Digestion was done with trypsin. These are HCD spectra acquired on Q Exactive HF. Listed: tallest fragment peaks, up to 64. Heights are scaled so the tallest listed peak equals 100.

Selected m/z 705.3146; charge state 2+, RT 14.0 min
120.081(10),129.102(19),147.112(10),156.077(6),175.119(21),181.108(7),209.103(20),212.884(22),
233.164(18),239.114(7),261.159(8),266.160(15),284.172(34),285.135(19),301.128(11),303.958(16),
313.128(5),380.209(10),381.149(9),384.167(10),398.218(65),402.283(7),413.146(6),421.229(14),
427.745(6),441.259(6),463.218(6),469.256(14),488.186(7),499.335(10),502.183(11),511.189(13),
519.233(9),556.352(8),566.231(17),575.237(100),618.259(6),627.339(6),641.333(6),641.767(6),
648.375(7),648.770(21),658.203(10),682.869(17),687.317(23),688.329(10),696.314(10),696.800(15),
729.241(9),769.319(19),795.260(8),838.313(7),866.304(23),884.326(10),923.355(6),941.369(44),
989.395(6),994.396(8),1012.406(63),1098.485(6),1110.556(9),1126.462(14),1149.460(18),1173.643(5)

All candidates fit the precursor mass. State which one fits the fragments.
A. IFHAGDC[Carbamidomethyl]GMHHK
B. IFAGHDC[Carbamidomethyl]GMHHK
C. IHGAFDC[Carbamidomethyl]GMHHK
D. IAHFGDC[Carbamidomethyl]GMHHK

The answer is IFHAGDC[Carbamidomethyl]GMHHK, option A. Matched b and y ion counts: 14 for A, 10 for B, 7 for C and 9 for D.

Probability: 99%
Fragment annotation: y1 = 147.112, y2 = 284.172, y3 = 421.229, y6 = 769.319, y8 = 941.369, y9 = 1012.406, y10 = 1149.460, y10²⁺ = 575.237, y11²⁺ = 648.770, b2 = 261.159, b3 = 398.218, b4 = 469.256, b9 = 989.395, b10 = 1126.462, y1-H2O = 129.102, y2-H2O = 266.160, y8-H2O = 923.355, y9-H2O = 994.396, y10-H2O²⁺ = 566.231, b3-H2O = 380.209, a2 = 233.164, a4 = 441.259, precursor-H2O²⁺ = 696.314, precursor-NH3²⁺ = 696.800, internal HA-CO = 181.108, internal HA = 209.103, internal FH = 285.135, internal HAGD = 381.149, imm F = 120.081